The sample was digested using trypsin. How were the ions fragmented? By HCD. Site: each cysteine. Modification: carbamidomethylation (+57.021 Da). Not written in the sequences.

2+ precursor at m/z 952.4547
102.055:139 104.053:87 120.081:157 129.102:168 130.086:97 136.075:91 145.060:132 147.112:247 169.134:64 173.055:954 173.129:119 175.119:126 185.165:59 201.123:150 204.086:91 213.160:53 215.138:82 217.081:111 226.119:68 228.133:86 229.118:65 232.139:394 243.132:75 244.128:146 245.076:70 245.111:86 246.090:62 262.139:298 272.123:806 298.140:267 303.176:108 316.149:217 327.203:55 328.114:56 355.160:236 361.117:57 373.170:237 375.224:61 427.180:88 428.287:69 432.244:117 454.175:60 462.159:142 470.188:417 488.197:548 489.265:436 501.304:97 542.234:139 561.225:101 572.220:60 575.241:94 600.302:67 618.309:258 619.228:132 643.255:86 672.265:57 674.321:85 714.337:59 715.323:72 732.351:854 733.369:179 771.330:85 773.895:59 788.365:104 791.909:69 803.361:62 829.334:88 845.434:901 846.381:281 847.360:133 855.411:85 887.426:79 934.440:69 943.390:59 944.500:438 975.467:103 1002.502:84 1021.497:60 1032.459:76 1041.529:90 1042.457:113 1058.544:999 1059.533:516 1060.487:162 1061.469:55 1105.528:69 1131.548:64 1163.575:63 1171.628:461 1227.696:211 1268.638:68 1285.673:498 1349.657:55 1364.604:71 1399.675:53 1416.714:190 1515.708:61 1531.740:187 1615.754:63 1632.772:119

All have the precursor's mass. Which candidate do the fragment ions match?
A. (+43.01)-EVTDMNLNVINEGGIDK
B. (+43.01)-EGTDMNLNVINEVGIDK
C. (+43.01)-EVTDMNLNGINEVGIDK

A.

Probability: 99%
Identified fragments: y1 at 147.112, y2 at 262.139, y3 at 375.224, y4 at 432.244, y5 at 489.265, y6 at 618.309, y7 at 732.351, y8 at 845.434, y9 at 944.500, y10 at 1058.544, y11 at 1171.628, y12 at 1285.673, y13 at 1416.714, y14 at 1531.740, y15 at 1632.772, b1 at 173.055, b2 at 272.123, b3 at 373.170, b4 at 488.197, y1-18 at 129.102, y1-17 at 130.086, y2-17 at 245.111, y6-18 at 600.302, y7-18 at 714.337, y7-17 at 715.323, y12-17 at 1268.638, y13-17 at 1399.675, y15-17 at 1615.754, b3-18 at 355.160, b4-18 at 470.188, b7-17 at 829.334, b9-17 at 1042.457, a1 at 145.060, a2 at 244.128, int(VT-28) at 173.129, int(VI-28) at 185.165, int(VT) at 201.123, int(VI) at 213.160, int(TD) at 217.081, int(NL) at 228.133, int(ID) at 229.118, int(MN) at 246.090, int(VTD-18) at 298.140, int(VTD) at 316.149, int(LNV) at 327.203, int(DMN) at 361.117, imm(E) at 102.055, imm(M) at 104.053